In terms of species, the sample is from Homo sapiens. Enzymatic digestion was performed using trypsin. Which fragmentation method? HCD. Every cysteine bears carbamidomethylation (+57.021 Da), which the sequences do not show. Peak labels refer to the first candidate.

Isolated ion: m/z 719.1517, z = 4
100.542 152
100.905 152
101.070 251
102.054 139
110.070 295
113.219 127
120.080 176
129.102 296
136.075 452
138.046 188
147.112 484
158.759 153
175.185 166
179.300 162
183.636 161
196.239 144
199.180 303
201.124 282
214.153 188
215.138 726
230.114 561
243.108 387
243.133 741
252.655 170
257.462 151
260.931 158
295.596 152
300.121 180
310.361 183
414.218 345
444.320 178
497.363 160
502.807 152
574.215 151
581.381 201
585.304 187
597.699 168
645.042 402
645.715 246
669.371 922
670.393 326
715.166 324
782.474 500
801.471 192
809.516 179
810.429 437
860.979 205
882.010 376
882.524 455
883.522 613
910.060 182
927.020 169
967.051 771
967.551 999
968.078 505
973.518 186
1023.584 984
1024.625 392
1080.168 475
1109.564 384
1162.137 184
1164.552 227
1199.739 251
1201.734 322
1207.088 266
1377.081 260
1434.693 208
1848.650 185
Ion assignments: y1 +K at 147.11; y4 +LAL at 444.32; y5 +H at 581.38; y16++ at 882.01; y18++ +GI at 967.05; y18+++ at 645.04; y19++ +L at 1023.58; b2 +IE at 243.13; b22+++ at 810.43; y1-H2O at 129.10; y4-NH3++ at 214.15; a2 at 215.14; Imm-Q at 101.07; Imm-E at 102.05; Imm-H at 110.07; y18++ M+1 at 967.55
Candidates: {"IETQNQLLGIADRLEAGLEQVHLALK as its M+1 isotope": "moderate, 75%", "IETQN[Deamidated]QLLGIADRLEAGLEQVHLALK": "very low, 5%", "another sequence or form": "very low, 20%"}
Either deamidation, or the instrument picked a heavier isotope.
Neutral mass: 2872.578 Da (M+1 peak)